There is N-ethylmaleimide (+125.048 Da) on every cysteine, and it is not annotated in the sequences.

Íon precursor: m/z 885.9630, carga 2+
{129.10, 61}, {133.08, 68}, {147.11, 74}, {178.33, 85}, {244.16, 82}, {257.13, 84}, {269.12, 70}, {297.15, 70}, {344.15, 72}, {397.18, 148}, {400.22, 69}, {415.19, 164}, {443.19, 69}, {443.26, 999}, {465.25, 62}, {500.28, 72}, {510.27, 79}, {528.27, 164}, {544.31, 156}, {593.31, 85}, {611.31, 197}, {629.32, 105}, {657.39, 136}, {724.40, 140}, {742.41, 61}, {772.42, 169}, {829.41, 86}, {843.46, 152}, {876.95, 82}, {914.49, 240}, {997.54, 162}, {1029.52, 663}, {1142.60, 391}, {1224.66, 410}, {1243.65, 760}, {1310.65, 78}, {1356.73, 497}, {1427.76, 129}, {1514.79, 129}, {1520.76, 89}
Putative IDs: {"GAQSALTIDAADLTPAQK": "near certain, 99%"}
Modifications: none; Error: -2.5 ppm; Share of listed intensity explained: 83%; Backbone bonds with an ion: 13 of 17; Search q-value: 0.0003; From protein: BY PROTMAP: gi|647401307|emb|CDR47456.1| RHTO0S14e03884g1_1 [Rhodosporidium toruloides] (FGENESH: predicted gene_2.658, A0A0K3C9T0); Taxon: Rhodotorula toruloides; Stretches of unproven order: G1-Q3, P15-Q17
Ion assignments: 443.26 = y4, 1243.65 = y12, 1029.52 = y10, 1356.73 = y13, 1142.60 = y11, 914.49 = y9, 611.31 = b7-H2O, 772.42 = y7, 528.27 = b6, 415.19 = b5, 544.31 = y5, 843.46 = y8, 397.18 = b5-H2O, 724.40 = b8-H2O, 657.39 = y6, 1427.76 = y14, 1514.79 = y15, 629.32 = b7, 257.13 = b3, 876.95 = prec-H2O++, 510.27 = b6-H2O, 1310.65 = b14-H2O, 147.11 = y1, 500.28 = a6, 344.15 = b4, 297.15 = PAQ internal, 400.22 = QSAL internal, 129.10 = y1-H2O, 742.41 = b8

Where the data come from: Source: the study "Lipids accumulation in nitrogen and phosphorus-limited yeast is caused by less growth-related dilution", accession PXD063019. Species listed for the study: Yarrowia lipolytica and Rhodotorula toruloides. Sample details: strain: IFO0880; material: cells; method: label-free data-dependent acquisition, Orbitrap Fusion Lumos. Enzymatic digestion was performed using trypsin. Note that fragmentation was by HCD.